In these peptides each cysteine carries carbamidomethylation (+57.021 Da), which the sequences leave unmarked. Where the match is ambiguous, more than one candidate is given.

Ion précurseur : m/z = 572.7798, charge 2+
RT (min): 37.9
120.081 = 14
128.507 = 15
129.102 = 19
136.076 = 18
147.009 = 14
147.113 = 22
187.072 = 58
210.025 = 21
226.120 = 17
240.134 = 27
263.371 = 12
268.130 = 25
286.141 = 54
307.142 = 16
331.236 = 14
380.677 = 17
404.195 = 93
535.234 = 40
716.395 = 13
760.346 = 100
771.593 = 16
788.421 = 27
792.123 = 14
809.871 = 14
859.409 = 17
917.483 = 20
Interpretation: EGVVPQMPCK
Match confidence: 0.99
Formula: C48H81N13O15S2
Theoretical neutral mass: 1143.5417 Da
Error: +3.0 ppm
Backbone bonds with an ion: 7 of 9
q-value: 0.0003
Observed mass: 1143.545 Da
Fragment ions:
m/z 129.10: y1-H2O
m/z 147.11: y1
m/z 187.07: b2
m/z 226.12: int(PQ)
m/z 268.13: b3-H2O
m/z 286.14: b3
m/z 307.14: y2
m/z 380.68: y6²⁺
m/z 404.20: y3
m/z 535.23: y4
m/z 760.35: y6
m/z 859.41: y7

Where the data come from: enzyme=trypsin. Acquired on Q Exactive with HCD.